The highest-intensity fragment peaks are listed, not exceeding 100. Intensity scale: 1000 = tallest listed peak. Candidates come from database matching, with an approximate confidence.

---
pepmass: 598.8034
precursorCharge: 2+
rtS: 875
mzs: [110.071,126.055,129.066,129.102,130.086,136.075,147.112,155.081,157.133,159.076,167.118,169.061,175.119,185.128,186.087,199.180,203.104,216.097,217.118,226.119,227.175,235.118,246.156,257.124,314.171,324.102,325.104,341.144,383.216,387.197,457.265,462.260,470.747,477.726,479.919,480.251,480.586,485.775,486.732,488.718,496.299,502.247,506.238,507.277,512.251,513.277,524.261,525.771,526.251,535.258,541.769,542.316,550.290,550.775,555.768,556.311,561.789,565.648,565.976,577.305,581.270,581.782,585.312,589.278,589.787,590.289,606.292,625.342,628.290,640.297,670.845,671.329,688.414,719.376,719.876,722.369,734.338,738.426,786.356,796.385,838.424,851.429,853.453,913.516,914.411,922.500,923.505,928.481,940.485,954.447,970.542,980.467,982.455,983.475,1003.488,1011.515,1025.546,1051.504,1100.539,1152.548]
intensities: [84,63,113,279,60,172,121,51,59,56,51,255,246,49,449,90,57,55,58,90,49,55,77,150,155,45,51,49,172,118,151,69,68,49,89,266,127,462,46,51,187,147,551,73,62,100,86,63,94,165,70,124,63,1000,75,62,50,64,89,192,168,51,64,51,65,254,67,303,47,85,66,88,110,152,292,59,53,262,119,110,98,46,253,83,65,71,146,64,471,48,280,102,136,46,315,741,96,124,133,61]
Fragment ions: 175.12 is y1 +R, 246.16 is y2 +A, 383.22 is y3 +H, 496.30 is y4 +I, 625.34 is y5 +E, 738.43 is y6 +I, 853.45 is y7 +D, 940.49 is y8 +S, 470.75 is y8²⁺, 1011.52 is y9 +A, 186.09 is b2 +GQ, 257.12 is b3 +A, 169.06 is b2-NH3, 796.39 is b8-H2O, 590.29 is prec-NH3²⁺, 110.07 is immonium H
Proposed sequence: GQASDIEIHAR (0.99)
Theoretical neutral mass: 1195.5945 Da; Mass error: -1.9 ppm; Bond coverage: 9 of 10; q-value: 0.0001; Residues whose order the peaks leave open: G1-Q2

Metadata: enzyme=trypsin. Instrument: LTQ Orbitrap, HCD.